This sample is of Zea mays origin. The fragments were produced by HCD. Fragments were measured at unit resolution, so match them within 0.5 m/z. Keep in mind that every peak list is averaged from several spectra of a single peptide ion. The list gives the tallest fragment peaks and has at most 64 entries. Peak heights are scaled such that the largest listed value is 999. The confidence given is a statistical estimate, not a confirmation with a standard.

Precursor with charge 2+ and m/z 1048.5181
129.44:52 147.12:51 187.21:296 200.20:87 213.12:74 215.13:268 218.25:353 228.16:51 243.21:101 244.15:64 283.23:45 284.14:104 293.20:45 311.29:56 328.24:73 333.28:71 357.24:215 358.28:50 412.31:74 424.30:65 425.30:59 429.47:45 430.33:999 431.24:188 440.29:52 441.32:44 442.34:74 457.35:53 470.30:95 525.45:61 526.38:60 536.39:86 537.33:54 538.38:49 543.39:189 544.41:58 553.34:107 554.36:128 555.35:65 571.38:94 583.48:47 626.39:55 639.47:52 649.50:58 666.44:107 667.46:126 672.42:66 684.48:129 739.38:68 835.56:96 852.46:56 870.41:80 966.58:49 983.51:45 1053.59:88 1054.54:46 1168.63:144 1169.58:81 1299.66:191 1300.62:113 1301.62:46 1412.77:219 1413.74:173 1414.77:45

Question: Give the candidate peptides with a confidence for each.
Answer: TILENILMDSMYEIPDAK, probability 0.99

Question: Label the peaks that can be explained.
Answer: {"430.33": "y4", "218.25": "y2", "187.21": "a2", "215.13": "b2", "1412.77": "y12", "1299.66": "y11", "543.39": "y5", "431.24": "y4 isotope", "1413.74": "y12 isotope", "1168.63": "y10", "684.48": "b6", "554.36": "b5-NH3", "667.46": "b6-NH3", "1300.62": "y11 isotope", "666.44": "b6-H2O", "553.34": "b5-H2O", "835.56": "y7", "571.38": "b5", "1053.59": "y9", "200.20": "y2-H2O", "1169.58": "y10 isotope", "412.31": "y4-H2O", "328.24": "b3", "333.28": "y3", "672.42": "y6", "525.45": "y5-H2O", "544.41": "y5 isotope", "311.29": "b3-NH3", "457.35": "b4", "440.29": "b4-NH3", "147.12": "y1", "966.58": "y8", "1054.54": "y9 isotope", "429.47": "a4"}

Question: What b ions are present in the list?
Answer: b2, b3, b4, b5 and b6.

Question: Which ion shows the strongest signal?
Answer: The identity of the m/z 430.33 peak is y4: the last 4 residues (PDAK), charge 1+.

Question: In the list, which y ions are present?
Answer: y1, y2, y3, y4, y5, y6, y7, y8, y9, y10, y11 and y12.

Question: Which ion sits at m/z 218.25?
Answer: m/z 218.25 corresponds to y2, i.e. the last 2 residues (AK), charge 1+.